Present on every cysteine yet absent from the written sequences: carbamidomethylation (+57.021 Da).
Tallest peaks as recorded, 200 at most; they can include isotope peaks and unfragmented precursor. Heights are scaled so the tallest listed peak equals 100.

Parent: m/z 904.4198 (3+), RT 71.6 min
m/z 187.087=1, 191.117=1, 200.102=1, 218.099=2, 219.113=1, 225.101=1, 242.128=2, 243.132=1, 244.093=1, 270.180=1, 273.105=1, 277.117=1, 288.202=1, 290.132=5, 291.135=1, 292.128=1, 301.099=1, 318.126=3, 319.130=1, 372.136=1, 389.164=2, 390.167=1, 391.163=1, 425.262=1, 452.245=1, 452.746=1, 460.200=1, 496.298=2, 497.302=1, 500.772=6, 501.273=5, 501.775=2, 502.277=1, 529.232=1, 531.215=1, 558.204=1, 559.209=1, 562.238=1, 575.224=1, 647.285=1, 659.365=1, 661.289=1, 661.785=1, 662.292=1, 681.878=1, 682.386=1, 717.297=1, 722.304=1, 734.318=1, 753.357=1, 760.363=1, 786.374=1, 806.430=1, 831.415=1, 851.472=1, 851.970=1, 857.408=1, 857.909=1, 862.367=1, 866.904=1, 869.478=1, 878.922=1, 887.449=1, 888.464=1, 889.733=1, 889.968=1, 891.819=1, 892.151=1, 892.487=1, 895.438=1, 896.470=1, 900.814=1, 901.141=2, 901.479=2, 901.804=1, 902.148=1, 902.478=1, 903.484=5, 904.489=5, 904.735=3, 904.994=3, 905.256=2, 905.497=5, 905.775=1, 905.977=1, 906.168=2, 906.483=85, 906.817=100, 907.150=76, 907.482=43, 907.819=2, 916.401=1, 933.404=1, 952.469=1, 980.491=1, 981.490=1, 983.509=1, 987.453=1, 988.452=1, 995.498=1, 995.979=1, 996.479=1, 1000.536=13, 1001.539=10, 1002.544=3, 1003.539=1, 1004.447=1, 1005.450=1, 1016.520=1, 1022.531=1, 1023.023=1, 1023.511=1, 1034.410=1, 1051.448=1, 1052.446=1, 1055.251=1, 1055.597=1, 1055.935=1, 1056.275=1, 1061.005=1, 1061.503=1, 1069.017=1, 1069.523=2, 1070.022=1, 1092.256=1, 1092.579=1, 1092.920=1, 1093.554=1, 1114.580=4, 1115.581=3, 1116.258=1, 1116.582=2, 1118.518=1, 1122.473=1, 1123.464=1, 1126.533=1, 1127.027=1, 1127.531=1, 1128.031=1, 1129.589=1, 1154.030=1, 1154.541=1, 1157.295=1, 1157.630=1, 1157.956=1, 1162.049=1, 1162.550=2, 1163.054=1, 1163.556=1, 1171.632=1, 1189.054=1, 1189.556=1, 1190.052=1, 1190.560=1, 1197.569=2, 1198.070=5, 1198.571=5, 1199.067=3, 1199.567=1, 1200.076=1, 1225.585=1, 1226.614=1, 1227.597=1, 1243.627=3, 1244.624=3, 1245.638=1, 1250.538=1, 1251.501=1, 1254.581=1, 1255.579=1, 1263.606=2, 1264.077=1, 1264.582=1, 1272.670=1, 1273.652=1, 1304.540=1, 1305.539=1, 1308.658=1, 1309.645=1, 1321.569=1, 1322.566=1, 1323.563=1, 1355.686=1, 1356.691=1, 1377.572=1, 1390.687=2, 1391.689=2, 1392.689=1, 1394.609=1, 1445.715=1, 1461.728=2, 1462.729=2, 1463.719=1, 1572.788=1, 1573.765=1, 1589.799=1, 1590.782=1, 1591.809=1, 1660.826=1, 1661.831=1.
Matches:
* WMAADFSNQAQAFENPPFYAHIR (prob. 99%)
Modifications: none
Precursor error: -0.4 ppm
Intensity explained: 22%
Bonds covered: 18 of 22
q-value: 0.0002
Protein: Chromophore lyase CpcT/CpeT (cpcT, P74371)
Protein's organism: Synechocystis sp.
Measured neutral mass: 2710.238 Da
Order taken from the database: W1-M2, S7-Q9, I22-R23
Ion assignments: 288.202 -> y(2), 425.262 -> y(3), 496.298 -> y(4), 659.365 -> y(5), 806.430 -> y(6), 452.245 -> y(7)^2, 1000.536 -> y(8), 500.772 -> y(8)^2, 1114.580 -> y(9), 1243.627 -> y(10), 1390.687 -> y(11), 1461.728 -> y(12), 1589.799 -> y(13), 1660.826 -> y(14), 1069.017 -> y(18)^2, 1126.533 -> y(19)^2, 1162.049 -> y(20)^2, 1197.569 -> y(21)^2, 318.126 -> b(2), 389.164 -> b(3), 460.200 -> b(4), 575.224 -> b(5), 722.304 -> b(6), 1122.473 -> b(10), 1250.538 -> b(11), 1321.569 -> b(12), 983.509 -> y(8)-NH3, 1189.054 -> y(21)-NH3^2, 1254.581 -> y(22)-NH3^2, 1034.410 -> b(9)-NH3, 1304.540 -> b(12)-NH3, 290.132 -> a(2), 391.163 -> int FEN, 291.135 -> a(2) isotope, 319.130 -> b(2) isotope, 390.167 -> b(3) isotope, 452.746 -> y(7)^2 isotope, 497.302 -> y(4) isotope, 501.273 -> y(8)^2 isotope, 501.775 -> y(8)^2 2nd isotope, 502.277 -> y(8)^2 3rd isotope, 1001.539 -> y(8) isotope, 1002.544 -> y(8) 2nd isotope, 1003.539 -> y(8) 3rd isotope, 1115.581 -> y(9) isotope, 1116.582 -> y(9) 2nd isotope, 1127.027 -> y(19)^2 isotope, 1127.531 -> y(19)^2 2nd isotope, 1128.031 -> y(19)^2 3rd isotope, 1189.556 -> y(21)-NH3^2 isotope, 1190.052 -> y(21)-NH3^2 2nd isotope, 1190.560 -> y(21)-NH3^2 3rd isotope, 1198.070 -> y(21)^2 isotope, 1198.571 -> y(21)^2 2nd isotope, 1199.067 -> y(21)^2 3rd isotope, 1244.624 -> y(10) isotope, 1245.638 -> y(10) 2nd isotope, 1305.539 -> b(12)-NH3 isotope, 1322.566 -> b(12) isotope, 1323.563 -> b(12) 2nd isotope, 1391.689 -> y(11) isotope, 1392.689 -> y(11) 2nd isotope, 1462.729 -> y(12) isotope, 1661.831 -> y(14) isotope

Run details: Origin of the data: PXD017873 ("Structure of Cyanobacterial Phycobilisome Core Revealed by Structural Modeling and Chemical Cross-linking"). Organism(s): Synechocystis sp. PCC 6803 substr. GT-S. The sample: treatment: BS3 chemical cross-linking. Proteins were cut into peptides with trypsin. Acquisition was done on Q Exactive HF.